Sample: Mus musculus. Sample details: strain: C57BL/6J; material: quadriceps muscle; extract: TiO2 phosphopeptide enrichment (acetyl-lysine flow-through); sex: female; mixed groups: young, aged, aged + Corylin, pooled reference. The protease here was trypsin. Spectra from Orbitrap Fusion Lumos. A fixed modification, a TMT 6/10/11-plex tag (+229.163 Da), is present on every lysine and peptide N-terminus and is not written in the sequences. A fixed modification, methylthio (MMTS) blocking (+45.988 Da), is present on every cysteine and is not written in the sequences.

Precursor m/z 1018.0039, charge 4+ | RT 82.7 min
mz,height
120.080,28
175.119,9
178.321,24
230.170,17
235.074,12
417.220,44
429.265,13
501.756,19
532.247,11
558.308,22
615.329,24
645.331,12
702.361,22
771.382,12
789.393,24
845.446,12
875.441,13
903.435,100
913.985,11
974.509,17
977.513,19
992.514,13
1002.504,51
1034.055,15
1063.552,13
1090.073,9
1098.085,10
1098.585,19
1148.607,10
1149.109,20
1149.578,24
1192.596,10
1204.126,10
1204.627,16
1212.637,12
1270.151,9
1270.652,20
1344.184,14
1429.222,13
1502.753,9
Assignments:
- b8, 903.435
- b9, 1002.504
- y3, 417.220
- imm. F, 120.080
- b10, 1149.578
- b7, 789.393
- b5, 615.329
- b6, 702.361
- b4, 558.308
- y19^2 iso1, 1270.652
- y17^2 iso1, 1149.109
- y14^2, 977.513
- y16^2 iso1, 1098.585
- whole tag, 230.170
- y8-18, 974.509
- y18-17^2 iso1, 1204.627
- y15^2, 1034.055
- b3, 429.265
- y9, 1063.552
- a8, 875.441
- y8, 992.514
- b7-18, 771.382
- SM(ox) internal, 235.074
- y18^2, 1212.637
- y5, 645.331
- y7, 845.446
- y4, 532.247
- y16^2, 1098.085
- y10, 1192.596
- y17^2, 1148.607
- y18-17^2, 1204.126
- y19^2, 1270.151
- y1, 175.119
Best hit: AGAEGSSNVFSM(ox)FDQTQIQEFKEAFTVIDQNR
Confidence in the match: near certain, 99%
Elemental formula: C172[13C]8H276N44[15N]2O59S | Calculated monoisotopic mass: 4067.9941 Da | Intensity explained: 87% | Backbone bonds with an ion: 22 of 31 | Protein match: Myosin regulatory light chain 11 (Myl11, P97457) | Residues: 10-41 | Residues whose order the peaks leave open: A1-A3, S11-F13, Q19-K22, T26-V27, Q30-N31